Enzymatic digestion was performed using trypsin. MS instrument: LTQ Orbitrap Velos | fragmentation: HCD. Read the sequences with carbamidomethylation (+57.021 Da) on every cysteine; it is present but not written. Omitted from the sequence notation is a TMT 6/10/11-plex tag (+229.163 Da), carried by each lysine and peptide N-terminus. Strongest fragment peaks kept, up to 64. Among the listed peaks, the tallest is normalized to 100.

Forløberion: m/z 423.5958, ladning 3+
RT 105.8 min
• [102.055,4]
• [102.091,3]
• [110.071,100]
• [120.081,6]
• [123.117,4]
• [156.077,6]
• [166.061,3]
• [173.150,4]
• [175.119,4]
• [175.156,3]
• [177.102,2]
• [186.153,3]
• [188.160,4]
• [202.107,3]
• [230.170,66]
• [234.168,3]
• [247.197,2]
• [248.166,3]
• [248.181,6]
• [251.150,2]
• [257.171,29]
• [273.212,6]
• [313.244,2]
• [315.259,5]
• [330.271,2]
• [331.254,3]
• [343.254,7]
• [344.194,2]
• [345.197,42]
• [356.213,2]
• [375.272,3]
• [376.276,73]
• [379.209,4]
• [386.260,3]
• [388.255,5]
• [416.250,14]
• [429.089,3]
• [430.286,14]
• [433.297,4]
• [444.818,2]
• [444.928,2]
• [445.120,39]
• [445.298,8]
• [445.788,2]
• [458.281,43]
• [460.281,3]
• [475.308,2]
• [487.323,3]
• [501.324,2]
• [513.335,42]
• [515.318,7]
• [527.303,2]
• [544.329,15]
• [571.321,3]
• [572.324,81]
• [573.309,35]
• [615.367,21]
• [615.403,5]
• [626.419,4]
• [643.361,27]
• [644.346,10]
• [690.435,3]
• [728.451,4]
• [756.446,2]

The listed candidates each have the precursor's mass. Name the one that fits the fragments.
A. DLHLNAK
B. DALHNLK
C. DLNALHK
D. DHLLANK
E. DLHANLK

C
b and y ions matched in the spectrum: 3 for A, 2 for B, 9 for C, 2 for D and 3 for E.

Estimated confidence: near certain
Peaks accounted for: [(376.276, "y1"), (513.335, "y2"), (257.171, "y2++"), (626.419, "y3"), (345.197, "b1"), (458.281, "b2"), (572.324, "b3"), (643.361, "b4"), (756.446, "b5"), (430.286, "a2"), (544.329, "a3"), (615.367, "a4"), (728.451, "a5"), (251.150, "internal LH"), (110.071, "immonium H"), (230.170, "tag ion")]